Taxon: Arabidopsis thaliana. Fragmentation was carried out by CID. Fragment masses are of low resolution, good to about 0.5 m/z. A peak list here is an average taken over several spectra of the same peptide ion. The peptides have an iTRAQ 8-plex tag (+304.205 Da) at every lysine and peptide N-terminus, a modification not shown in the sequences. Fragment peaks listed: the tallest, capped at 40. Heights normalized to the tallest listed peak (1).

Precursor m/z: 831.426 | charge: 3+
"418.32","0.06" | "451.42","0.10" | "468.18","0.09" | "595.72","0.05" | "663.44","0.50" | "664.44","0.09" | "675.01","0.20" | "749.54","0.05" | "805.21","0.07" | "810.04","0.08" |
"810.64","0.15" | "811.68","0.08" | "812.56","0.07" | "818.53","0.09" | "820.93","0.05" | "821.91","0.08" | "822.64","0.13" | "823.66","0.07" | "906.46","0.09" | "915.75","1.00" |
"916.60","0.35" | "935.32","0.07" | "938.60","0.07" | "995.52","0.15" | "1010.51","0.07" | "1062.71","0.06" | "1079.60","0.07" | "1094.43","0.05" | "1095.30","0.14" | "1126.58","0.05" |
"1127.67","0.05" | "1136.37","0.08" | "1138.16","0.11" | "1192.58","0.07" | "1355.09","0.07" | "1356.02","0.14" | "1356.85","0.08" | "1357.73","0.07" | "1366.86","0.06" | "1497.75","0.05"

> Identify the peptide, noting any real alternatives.
SDALMLSGESAMGQFPDK 0.99

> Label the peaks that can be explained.
451.42 (y1), 663.44 (y3), 664.44 (y3 M+1), 675.01 (b11-H2O^2), 749.54 (b12^2), 810.64 (y4), 811.68 (y4 M+1), 822.64 (b5), 823.66 (b5 M+1), 906.46 (b15-H2O^2), 915.75 (b15^2), 938.60 (y5), 995.52 (y6), 1079.60 (b8), 1126.58 (y7), 1366.86 (b11), 1497.75 (b12)

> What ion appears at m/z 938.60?
Peak m/z 938.60 -> y5: the last 5 residues (QFPDK), charge 1+.

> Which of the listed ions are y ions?
y1, y3, y4, y5, y6 and y7.

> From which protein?
Plastidial pyruvate kinase 1, chloroplastic (PKP1, Q9LIK0), residues 430 to 447.

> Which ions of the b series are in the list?
b5, b8, b11, b12 and b15.